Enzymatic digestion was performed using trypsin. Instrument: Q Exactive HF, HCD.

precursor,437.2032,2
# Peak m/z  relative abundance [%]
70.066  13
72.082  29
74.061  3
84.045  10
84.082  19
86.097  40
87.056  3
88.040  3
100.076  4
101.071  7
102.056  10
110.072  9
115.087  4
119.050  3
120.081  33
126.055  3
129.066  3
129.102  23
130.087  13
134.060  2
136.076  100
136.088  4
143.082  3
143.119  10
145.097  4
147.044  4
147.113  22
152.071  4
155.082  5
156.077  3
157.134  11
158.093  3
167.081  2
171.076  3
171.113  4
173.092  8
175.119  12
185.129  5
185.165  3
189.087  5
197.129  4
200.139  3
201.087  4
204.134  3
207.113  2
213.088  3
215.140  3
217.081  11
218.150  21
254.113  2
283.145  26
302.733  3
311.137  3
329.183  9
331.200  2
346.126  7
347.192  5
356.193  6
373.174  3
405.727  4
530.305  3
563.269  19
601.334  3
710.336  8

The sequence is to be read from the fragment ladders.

For precursor m/z 437.2032 and charge 2+: neutral mass 872.392 Da.

The y ladder begins at 19.018 (water plus a proton) and is read from the C-terminus:
y1 147.113: +128.095 = K
y2 218.150: +71.037 = A
y3 347.192: +129.042 = E
y5 563.269: +216.077 = maybe D + T, or E + S; order not shown
y6 710.336: +147.067 = F
Last y ion to whole peptide (MH+): 163.06 = Y

Together the steps give YF[216.077]EAK, with each open stretch written as its mass.

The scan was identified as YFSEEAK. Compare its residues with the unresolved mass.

216.077 Da is SE, whose residues add up to 216.075.
The whole peptide comes to 872.392 Da, against 872.392 measured.

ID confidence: 98%
Peak labels: 84.045 = E-H2O immonium, 84.082 = K-NH3 immonium, 102.056 = E immonium, 120.081 = F immonium, 129.102 = y1-H2O, 130.087 = y1-NH3, 136.076 = Y immonium, 147.113 = y1, 173.092 = EA-CO internal, 189.087 = SE-CO internal, 200.139 = y2-H2O, 201.087 = EA internal, 217.081 = SE internal, 218.150 = y2, 283.145 = a2, 311.137 = b2, 329.183 = y3-H2O, 346.126 = SEE internal, 347.192 = y3, 563.269 = y5, 710.336 = y6